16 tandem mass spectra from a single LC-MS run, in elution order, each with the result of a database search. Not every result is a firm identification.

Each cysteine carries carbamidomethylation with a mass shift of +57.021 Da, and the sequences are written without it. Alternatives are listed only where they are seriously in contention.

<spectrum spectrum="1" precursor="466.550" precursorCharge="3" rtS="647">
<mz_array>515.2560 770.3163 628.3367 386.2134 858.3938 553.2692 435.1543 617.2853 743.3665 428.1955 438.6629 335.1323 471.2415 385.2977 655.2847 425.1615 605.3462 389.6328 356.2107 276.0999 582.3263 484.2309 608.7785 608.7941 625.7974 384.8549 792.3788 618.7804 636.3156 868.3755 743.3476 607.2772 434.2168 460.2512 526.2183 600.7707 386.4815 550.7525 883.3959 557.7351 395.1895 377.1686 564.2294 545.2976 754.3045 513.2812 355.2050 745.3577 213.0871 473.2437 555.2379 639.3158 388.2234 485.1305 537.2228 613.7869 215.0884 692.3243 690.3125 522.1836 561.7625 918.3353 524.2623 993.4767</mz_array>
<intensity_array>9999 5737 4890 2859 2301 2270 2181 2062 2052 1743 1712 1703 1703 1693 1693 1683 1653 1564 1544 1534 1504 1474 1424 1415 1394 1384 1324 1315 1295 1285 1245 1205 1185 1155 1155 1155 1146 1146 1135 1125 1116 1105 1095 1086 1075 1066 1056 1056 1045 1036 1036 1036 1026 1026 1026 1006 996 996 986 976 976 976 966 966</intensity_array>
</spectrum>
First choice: KGCPPDDIENPR
Certainty: 0.85
Elemental formula: C57H92N18O21S; Intensity explained: 30%; Backbone bonds with an ion: 5 of 11
Fragment matches: y3 = 386.2134, y4 = 515.2560, y5 = 628.3367, y6 = 743.3665, y7 = 858.3938, b6 = 655.2847, b7 = 770.3163, b8 = 883.3959

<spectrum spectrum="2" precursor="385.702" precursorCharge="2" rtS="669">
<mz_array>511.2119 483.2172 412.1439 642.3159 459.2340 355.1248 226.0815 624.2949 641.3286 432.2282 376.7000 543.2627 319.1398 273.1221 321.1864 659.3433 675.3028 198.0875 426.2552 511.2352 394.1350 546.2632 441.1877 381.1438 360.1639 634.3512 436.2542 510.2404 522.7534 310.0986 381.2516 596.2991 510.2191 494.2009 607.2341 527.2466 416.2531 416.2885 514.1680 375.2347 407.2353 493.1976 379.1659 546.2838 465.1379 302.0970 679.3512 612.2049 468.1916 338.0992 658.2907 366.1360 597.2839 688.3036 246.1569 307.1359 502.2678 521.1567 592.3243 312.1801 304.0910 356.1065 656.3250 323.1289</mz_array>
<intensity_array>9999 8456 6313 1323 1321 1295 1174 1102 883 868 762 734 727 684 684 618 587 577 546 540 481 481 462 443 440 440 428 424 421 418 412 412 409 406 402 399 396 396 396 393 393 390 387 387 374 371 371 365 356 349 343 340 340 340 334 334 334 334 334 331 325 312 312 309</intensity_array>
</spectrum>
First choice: no reliable match

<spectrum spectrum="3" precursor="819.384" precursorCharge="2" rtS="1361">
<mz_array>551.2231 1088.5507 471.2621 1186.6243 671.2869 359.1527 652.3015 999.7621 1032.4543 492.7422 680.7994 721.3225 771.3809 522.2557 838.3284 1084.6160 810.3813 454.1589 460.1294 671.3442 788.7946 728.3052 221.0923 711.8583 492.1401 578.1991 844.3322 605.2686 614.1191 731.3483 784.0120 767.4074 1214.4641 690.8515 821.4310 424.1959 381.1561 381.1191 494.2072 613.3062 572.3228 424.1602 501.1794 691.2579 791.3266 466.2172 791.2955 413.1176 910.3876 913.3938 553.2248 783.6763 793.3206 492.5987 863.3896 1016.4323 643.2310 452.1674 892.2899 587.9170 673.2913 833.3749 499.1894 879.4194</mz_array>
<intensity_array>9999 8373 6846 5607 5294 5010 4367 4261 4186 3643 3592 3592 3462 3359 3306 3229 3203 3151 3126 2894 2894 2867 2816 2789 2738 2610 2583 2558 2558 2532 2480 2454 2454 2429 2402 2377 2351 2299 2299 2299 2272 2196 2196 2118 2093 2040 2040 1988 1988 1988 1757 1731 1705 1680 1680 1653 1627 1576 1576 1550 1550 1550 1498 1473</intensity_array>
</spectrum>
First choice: CGYAVGGSGVSATPAQR
Certainty: 0.30
Fragment matches: y4 = 471.2621, y5 = 572.3228, y13 = 1186.6243, b3 = 381.1191, b4 = 452.1674, b5 = 551.2231, b9-H2O = 791.3266, p-H2O²⁺ = 810.3813

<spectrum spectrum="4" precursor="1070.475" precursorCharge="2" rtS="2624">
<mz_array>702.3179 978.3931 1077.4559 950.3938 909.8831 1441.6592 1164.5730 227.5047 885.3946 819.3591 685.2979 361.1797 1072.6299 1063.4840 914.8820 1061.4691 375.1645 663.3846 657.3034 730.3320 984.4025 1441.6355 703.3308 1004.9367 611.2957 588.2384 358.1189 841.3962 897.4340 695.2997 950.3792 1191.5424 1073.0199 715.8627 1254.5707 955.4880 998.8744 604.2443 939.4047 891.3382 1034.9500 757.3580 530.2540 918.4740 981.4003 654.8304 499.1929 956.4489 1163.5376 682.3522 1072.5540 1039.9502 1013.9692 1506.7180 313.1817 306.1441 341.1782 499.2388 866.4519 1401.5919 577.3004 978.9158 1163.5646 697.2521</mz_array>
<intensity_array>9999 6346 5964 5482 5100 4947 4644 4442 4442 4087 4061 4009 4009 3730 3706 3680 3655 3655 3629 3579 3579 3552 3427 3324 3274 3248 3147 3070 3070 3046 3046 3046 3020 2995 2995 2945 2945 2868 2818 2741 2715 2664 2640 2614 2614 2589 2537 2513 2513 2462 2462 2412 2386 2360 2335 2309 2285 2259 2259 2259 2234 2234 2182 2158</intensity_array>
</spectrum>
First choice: ALQYACGN[+0.9840]ALVCDNVEDAR
Certainty: 0.55
Fragment matches: y3 = 361.1797, y6 = 703.3308, y8 = 978.3931, y9 = 1077.4559, y18²⁺ = 1034.9500, b3 = 313.1817, b9 = 950.3938, b10 = 1063.4840, b5-NH3 = 530.2540, p-H2O²⁺ = 1061.4691

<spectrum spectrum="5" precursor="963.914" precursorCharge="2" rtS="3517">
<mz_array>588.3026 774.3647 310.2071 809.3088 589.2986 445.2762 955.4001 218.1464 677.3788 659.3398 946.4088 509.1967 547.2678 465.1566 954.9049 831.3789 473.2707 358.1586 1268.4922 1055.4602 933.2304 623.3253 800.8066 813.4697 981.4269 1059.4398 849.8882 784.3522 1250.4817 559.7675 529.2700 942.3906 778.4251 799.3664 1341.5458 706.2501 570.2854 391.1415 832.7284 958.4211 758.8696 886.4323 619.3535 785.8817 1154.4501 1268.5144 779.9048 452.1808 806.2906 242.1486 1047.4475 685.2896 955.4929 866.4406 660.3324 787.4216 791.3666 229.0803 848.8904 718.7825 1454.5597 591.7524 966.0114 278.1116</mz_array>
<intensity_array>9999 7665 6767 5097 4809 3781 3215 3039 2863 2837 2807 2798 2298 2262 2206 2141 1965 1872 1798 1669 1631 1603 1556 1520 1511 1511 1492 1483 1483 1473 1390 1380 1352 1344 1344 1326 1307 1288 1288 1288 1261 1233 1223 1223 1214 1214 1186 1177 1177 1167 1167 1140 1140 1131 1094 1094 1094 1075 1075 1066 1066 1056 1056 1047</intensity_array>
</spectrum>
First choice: [+26.0157]-LGIYDADGDGDFDVDDAK
Certainty: 0.90
Intensity explained: 53%; Backbone bonds with an ion: 9 of 17
Fragment matches: y2 = 218.1464, y5 = 547.2678, y9 = 981.4269, y12 = 1268.4922, y14 = 1454.5597, y15²⁺ = 809.3088, b3 = 310.2071, b4 = 473.2707, b5 = 588.3026, b6 = 659.3398, b7 = 774.3647, b8 = 831.3789, b9 = 946.4088, y5-H2O = 529.2700, y7-H2O = 791.3666, y12-H2O = 1250.4817, y14-H2O²⁺ = 718.7825, y15-NH3²⁺ = 800.8066, b5-H2O = 570.2854, a4 = 445.2762, p-H2O²⁺ = 954.9049, p-NH3²⁺ = 955.4001, int(YDAD) = 465.1566

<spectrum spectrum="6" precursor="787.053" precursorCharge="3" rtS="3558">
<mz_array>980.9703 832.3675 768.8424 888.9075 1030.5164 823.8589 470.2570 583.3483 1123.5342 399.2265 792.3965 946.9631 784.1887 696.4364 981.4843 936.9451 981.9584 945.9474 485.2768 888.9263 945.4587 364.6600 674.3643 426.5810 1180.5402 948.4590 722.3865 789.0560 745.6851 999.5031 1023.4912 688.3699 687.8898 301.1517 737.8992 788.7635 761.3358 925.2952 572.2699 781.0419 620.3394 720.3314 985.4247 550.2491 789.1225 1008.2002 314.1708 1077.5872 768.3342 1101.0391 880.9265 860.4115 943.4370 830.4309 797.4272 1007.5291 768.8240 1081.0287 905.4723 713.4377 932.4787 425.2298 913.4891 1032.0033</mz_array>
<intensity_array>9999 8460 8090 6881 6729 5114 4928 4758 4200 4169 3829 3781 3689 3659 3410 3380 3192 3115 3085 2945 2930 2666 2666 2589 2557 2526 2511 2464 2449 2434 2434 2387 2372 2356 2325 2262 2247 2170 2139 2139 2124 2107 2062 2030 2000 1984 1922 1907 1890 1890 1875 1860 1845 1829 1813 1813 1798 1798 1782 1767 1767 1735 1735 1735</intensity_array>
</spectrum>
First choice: LGEVALLQGN[+0.9840]HQIVEMCYQR
Certainty: 0.60
Next best: LGEVALLQGNHQ[+0.9840]IVEMCYQR, probability 0.30
Same sequence; the site is what is uncertain.
Fragment matches (first sequence): y7 = 985.4247, y12²⁺ = 768.3342, y13²⁺ = 832.3675, y14²⁺ = 888.9075, y15²⁺ = 945.4587, y16²⁺ = 980.9703, y17²⁺ = 1030.5164, y19²⁺ = 1123.5342, b4 = 399.2265, b5 = 470.2570, b6 = 583.3483, b7 = 696.4364, y13-NH3²⁺ = 823.8589, y15-NH3²⁺ = 936.9451, p-H2O³⁺ = 781.0419

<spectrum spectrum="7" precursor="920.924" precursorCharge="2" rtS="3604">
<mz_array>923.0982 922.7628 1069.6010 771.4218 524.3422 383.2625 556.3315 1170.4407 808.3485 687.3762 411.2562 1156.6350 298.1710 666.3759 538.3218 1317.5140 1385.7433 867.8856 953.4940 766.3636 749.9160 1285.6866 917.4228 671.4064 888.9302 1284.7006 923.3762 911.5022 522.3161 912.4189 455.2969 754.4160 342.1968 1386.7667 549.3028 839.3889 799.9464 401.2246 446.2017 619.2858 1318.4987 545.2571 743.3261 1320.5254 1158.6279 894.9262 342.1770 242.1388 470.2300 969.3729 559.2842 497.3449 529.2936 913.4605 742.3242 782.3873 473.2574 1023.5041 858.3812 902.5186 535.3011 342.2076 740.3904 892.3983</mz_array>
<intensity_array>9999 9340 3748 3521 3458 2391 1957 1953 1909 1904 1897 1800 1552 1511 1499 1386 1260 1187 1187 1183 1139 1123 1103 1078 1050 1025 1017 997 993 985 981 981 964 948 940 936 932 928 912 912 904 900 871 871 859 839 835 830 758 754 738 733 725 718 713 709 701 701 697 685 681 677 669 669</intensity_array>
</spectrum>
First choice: SPLIIFSDCDM[+15.9949]N[+0.9840]NAVK
Certainty: 0.15
Next best: SPLIIFSDCDM[+15.9949]NN[+0.9840]AVK, probability 0.15
Same sequence; the site is what is uncertain.
Fragment matches (first sequence): y7 = 808.3485, y10 = 1170.4407, y11 = 1317.5140, b3 = 298.1710, b4 = 411.2562, b5 = 524.3422, b6 = 671.4064, a4 = 383.2625, p-NH3²⁺ = 912.4189

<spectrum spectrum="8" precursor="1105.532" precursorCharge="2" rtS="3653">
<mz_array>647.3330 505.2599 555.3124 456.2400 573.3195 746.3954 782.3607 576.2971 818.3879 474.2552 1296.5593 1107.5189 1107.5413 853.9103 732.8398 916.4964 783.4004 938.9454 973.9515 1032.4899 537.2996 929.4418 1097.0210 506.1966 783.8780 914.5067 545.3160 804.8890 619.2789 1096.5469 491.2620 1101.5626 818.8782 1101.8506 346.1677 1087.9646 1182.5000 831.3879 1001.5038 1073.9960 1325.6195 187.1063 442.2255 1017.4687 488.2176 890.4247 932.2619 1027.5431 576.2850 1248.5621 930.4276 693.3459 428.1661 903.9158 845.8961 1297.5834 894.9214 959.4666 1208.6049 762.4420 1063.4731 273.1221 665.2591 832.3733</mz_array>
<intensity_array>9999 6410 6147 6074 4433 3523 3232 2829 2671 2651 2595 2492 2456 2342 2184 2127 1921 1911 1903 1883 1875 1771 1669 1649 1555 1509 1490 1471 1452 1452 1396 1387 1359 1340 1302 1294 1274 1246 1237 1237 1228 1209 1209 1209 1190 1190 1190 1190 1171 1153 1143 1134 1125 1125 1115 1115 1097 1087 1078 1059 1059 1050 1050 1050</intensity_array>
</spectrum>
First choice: VSAGN[+0.9840]GGSSLSYTNPAVAATSANL
Certainty: 0.80
Fragment matches: y5 = 505.2599, y6 = 576.2971, y7 = 647.3330, y8 = 746.3954, y10 = 914.5067, b2 = 187.1063, b10 = 831.3879, b14 = 1296.5593, b12-H2O = 1063.4731, p-H2O²⁺ = 1096.5469, p-NH3²⁺ = 1097.0210

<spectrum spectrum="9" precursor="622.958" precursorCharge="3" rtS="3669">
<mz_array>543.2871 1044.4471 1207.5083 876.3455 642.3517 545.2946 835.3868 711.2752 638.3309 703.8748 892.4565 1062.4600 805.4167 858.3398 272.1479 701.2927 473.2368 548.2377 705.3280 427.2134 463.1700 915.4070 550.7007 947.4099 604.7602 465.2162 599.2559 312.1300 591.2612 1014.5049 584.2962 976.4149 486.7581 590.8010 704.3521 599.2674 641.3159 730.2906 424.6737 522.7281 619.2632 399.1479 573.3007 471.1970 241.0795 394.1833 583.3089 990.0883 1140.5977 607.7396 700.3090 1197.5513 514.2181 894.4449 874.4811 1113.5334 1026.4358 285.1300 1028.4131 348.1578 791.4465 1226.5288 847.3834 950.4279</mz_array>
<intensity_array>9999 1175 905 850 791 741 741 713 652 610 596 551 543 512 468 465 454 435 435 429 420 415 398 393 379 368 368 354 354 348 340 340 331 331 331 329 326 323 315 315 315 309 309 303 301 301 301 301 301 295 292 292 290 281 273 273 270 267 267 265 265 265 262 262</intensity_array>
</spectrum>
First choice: EEDAFHFVSYVPVN[+0.9840]GR
Certainty: 0.80
Fragment matches: y5 = 543.2871, y5²⁺ = 272.1479, y6 = 642.3517, y7 = 805.4167, y8 = 892.4565, y11²⁺ = 638.3309, b7 = 876.3455, b9 = 1062.4600, b2-H2O = 241.0795, b6-H2O = 711.2752, b7-H2O = 858.3398, b9-H2O = 1044.4471, b9-H2O²⁺ = 522.7281, b10-H2O = 1207.5083, int(DAFH) = 471.1970

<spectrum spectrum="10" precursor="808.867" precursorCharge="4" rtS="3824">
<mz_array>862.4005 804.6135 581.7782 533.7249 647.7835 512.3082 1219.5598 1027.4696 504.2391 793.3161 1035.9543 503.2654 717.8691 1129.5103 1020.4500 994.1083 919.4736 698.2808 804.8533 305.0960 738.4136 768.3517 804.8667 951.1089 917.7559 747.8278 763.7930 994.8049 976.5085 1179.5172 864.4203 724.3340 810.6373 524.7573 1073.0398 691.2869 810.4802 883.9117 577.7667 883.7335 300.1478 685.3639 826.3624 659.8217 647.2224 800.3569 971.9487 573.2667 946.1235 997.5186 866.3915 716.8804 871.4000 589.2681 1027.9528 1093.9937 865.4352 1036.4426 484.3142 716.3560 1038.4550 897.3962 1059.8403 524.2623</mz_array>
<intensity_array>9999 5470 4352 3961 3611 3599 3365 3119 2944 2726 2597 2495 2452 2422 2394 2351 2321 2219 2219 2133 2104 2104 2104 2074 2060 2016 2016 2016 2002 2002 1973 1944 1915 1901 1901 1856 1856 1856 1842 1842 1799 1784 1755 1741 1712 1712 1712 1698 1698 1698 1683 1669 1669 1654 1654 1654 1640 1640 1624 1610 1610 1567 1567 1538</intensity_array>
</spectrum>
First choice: no confident match

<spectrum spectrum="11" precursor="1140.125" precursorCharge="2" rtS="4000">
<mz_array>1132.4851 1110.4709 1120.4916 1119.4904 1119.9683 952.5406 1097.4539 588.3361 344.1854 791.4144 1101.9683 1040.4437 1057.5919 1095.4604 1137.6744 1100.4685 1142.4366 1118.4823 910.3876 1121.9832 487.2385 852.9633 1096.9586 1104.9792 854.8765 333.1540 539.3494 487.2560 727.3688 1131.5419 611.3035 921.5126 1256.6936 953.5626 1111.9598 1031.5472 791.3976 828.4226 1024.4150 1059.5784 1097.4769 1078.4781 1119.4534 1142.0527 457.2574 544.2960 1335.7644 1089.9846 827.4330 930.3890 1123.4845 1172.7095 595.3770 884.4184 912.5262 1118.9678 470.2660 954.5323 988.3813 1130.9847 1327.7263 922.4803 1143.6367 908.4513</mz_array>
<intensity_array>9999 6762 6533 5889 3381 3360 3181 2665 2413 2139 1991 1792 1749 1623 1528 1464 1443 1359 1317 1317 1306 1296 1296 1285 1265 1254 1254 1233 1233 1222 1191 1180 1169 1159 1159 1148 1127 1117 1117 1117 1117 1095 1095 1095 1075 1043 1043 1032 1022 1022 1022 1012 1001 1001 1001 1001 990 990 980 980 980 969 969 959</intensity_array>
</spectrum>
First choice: LLTESVN[+0.9840]SVIAQAPPVAQEALK
Certainty: 0.45
Fragment matches: y5 = 588.3361, y9 = 952.5406, y13 = 1335.7644, b4 = 457.2574, b5 = 544.2960, b10 = 1057.5919, b12 = 1256.6936, b13 = 1327.7263

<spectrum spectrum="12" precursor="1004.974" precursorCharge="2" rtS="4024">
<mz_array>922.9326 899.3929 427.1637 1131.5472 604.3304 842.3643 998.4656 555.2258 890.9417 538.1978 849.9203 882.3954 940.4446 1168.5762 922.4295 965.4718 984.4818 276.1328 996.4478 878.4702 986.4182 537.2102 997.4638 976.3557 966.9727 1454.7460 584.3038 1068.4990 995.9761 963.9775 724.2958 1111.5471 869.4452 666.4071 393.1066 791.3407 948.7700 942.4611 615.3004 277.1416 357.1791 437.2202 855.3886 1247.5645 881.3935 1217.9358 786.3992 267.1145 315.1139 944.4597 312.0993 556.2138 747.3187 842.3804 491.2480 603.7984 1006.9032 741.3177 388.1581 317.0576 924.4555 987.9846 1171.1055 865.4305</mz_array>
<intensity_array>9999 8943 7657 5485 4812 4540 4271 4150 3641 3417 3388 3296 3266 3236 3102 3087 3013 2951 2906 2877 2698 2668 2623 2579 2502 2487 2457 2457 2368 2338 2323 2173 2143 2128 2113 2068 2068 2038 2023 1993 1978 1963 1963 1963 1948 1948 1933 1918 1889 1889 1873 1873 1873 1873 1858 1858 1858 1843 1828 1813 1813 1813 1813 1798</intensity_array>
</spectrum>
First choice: LDVYLSHNPAGTSVQNM[+15.9949]F
Certainty: 0.99
Elemental formula: C88H133N23O29S; Intensity explained: 36%; Backbone bonds with an ion: 9 of 17
Fragment matches: y3 = 427.1637, y4 = 555.2258, y6 = 741.3177, y7 = 842.3643, y8 = 899.3929, b4 = 491.2480, b5 = 604.3304, b8 = 942.4611, b11²⁺ = 584.3038, b14 = 1454.7460, b17²⁺ = 922.4295, y4-H2O = 537.2102, y4-NH3 = 538.1978, y6-NH3 = 724.2958, y8-H2O = 881.3935, y16-NH3²⁺ = 882.3954, b8-H2O = 924.4555, p-H2O²⁺ = 995.9761, p-NH3²⁺ = 996.4478

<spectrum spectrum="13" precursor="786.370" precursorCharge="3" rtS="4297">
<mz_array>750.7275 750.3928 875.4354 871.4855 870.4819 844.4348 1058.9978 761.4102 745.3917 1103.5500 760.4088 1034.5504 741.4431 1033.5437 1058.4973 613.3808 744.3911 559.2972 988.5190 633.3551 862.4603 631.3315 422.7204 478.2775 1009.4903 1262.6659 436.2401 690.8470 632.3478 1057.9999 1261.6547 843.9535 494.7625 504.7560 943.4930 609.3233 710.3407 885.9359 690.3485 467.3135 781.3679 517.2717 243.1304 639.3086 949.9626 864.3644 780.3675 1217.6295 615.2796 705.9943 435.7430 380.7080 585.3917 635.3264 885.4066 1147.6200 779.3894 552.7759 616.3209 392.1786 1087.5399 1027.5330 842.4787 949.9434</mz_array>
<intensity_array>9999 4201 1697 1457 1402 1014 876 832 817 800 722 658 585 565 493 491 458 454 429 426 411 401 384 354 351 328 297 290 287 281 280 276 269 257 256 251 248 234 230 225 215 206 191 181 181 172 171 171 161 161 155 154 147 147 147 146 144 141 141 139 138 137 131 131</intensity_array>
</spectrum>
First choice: LESEEDVSQAFLEAVAEEKPH
Certainty: 0.65
Fragment matches: y5 = 639.3086, y6 = 710.3407, y9 = 1009.4903, y11²⁺ = 635.3264, y17²⁺ = 949.9626, y19²⁺ = 1057.9999, b2 = 243.1304, p-H2O³⁺ = 780.3675, y19²⁺ iso1 = 1058.4973, y19²⁺ iso2 = 1058.9978

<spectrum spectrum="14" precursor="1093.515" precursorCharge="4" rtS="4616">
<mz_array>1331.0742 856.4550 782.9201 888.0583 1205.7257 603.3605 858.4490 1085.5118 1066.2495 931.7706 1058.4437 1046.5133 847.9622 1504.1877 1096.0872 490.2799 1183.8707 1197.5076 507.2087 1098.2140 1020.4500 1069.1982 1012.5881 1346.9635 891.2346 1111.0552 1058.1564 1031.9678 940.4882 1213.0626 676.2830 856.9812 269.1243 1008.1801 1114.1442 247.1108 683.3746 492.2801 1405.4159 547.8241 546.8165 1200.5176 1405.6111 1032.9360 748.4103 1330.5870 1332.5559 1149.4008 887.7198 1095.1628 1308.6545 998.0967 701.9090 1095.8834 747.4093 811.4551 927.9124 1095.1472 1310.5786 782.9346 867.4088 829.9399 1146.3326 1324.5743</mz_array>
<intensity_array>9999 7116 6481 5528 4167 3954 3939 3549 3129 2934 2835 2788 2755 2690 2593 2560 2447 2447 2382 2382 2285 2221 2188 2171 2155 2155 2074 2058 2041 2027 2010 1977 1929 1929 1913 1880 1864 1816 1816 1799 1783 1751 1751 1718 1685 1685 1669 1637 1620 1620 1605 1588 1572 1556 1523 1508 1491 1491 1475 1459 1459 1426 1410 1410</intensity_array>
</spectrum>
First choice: unassigned

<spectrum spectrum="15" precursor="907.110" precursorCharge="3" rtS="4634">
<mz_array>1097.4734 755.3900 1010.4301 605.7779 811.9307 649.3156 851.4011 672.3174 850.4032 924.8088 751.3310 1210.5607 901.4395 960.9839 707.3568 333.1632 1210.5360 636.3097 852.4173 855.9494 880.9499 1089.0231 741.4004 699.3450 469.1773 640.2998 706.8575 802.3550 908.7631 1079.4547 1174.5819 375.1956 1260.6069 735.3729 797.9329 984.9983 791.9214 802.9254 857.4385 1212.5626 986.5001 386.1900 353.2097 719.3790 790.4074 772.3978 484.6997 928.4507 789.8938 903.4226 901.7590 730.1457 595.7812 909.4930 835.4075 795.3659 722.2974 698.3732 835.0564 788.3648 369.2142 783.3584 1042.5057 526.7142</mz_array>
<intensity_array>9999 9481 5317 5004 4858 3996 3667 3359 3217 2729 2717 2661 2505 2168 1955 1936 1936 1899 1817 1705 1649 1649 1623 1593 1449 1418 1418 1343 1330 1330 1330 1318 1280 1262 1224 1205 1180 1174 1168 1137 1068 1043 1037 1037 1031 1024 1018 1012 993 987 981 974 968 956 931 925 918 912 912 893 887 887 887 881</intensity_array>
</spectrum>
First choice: ISN[+0.9840]GGLEEGKPVDLVLSCVDNFEAR
Certainty: 0.80
Fragment matches: y3 = 375.1956, y5 = 636.3097, y6 = 751.3310, y7 = 850.4032, y8 = 1010.4301, y9 = 1097.4734, y10 = 1210.5607, y10²⁺ = 605.7779, y19²⁺ = 1089.0231, b7 = 672.3174, b13²⁺ = 649.3156, b15²⁺ = 755.3900, b16²⁺ = 811.9307, b19²⁺ = 984.9983, b20²⁺ = 1042.5057, y9-H2O = 1079.4547, b8-H2O = 783.3584, b13-H2O²⁺ = 640.2998, b16-H2O²⁺ = 802.9254, p-NH3³⁺ = 901.4395

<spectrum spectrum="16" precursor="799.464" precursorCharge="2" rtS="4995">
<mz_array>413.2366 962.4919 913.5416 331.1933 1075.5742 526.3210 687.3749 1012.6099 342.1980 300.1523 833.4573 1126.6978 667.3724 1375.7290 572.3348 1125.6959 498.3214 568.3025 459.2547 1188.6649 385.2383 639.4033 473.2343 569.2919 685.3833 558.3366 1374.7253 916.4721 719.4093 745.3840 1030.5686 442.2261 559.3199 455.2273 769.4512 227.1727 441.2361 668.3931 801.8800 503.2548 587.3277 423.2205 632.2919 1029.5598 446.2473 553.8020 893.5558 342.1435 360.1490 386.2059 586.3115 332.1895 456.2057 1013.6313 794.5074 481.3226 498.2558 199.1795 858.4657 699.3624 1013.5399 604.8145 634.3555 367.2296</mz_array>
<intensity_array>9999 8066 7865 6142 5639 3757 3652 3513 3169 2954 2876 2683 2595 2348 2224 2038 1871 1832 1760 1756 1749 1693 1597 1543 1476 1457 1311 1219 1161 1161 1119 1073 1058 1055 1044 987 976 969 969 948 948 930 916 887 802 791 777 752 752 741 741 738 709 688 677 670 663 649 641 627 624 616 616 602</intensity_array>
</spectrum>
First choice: SASNLLVLLNDGILR
Certainty: 0.90
Elemental formula: C70H124N20O22; Intensity explained: 28%; Backbone bonds with an ion: 5 of 14
Fragment matches: y6 = 687.3749, y8 = 913.5416, y9 = 1012.6099, y10 = 1125.6959, b4 = 360.1490, b5 = 473.2343, b6 = 586.3115, b7 = 685.3833, y12-NH3²⁺ = 668.3931, b5-H2O = 455.2273, b5-NH3 = 456.2057, b6-H2O = 568.3025, b6-NH3 = 569.2919, b7-H2O = 667.3724, y10 iso1 = 1126.6978

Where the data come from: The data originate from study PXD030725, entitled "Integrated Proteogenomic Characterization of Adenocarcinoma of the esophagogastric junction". The biological material was derived from Homo sapiens. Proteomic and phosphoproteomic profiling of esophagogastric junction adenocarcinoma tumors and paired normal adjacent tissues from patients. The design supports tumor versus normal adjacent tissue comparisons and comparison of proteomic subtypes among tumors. Experimental condition: material: esophagogastric junction tissue. Digested with trypsin. MS instrument: autoflex.